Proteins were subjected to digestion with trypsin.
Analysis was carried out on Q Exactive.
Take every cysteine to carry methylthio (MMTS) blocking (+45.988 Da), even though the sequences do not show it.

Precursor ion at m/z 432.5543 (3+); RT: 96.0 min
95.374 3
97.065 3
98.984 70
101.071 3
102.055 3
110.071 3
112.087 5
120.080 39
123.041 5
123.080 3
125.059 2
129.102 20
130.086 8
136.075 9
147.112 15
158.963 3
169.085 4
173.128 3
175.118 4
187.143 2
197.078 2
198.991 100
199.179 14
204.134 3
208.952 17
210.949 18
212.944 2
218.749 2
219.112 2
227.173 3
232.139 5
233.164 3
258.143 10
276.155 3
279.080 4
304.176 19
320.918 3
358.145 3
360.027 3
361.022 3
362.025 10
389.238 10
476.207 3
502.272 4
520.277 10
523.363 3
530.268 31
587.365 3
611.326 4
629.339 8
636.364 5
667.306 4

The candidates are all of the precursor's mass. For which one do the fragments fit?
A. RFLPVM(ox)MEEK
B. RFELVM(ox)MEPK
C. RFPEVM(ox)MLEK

RFPEVM(ox)MLEK, choice C. b and y ions matched in the spectrum: 3 for A, 2 for B and 8 for C.

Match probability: 0.95
Ions assigned:
102.055 E immonium
112.087 R-NH3 immonium
120.080 F immonium
129.102 y1-H2O
130.086 y1-NH3
147.112 y1
258.143 y2-H2O
276.155 y2
304.176 b2
389.238 y3
502.272 y4-H2O
520.277 y4
530.268 b4
611.326 b5-H2O
629.339 b5
667.306 y5